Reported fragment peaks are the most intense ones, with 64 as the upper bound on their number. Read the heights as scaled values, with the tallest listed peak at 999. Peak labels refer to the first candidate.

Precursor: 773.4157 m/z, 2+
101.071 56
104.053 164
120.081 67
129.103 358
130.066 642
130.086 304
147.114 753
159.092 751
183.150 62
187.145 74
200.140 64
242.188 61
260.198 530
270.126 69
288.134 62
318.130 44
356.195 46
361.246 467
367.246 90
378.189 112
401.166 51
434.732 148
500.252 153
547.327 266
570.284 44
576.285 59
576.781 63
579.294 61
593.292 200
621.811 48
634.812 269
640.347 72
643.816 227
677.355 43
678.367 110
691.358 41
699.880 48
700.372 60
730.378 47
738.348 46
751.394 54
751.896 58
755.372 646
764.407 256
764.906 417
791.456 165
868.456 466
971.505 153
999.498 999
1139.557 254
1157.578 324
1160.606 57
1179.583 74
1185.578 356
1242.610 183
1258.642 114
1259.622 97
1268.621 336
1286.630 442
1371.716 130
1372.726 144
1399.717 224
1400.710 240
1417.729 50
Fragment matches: 104.05 = imm. M; 129.10 = y1-H2O; 130.09 = y1-NH3; 147.11 = y1; 159.09 = imm. W; 183.15 = a2; 242.19 = y2-H2O; 260.20 = y2; 270.13 = int. WT-H2O; 288.13 = int. WT; 318.13 = int. MW; 361.25 = y3; 367.25 = b3; 378.19 = b7++; 434.73 = b8++; 500.25 = b9++; 547.33 = y4; 593.29 = b10++; 634.81 = b11-H2O++; 640.35 = b6; 643.82 = b11++; 678.37 = y5; 691.36 = b12-H2O++; 738.35 = b7-NH3; 755.37 = b7; 764.41 = precursor-H2O++; 764.91 = precursor-NH3++; 791.46 = y6; 868.46 = b8; 971.51 = a9; 999.50 = b9; 1157.58 = a10; 1179.58 = y10; 1185.58 = b10; 1268.62 = b11-H2O; 1286.63 = b11; 1371.72 = a12; 1372.73 = a12 isotope; 1399.72 = b12; 1400.71 = b12 isotope
Peptide matches:
#1 PLRGSEDIMWTIK, probability 99%
Mods: none
Calculated mass: 1544.8021 Da
Cleavages seen: 8 of 12
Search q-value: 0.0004
Precursor neutral mass: 1544.817 Da
Termini: one end was not made by the enzyme
Stretches of unproven order: P1-R3, G4-E6

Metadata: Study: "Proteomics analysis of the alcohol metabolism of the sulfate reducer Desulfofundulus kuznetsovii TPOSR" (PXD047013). Sample: Desulfofundulus sp. TPOSR. Conditions of this sample: strain: TPOSR (DSM 110707); genome: GCF_011393055.1; material: cells; treatment: methanol (20 mM) as electron donor; time: mid-exponential phase. Digestion was done with trypsin. Mass spectrometer: Orbitrap Exploris 480. Fragmentation method: HCD.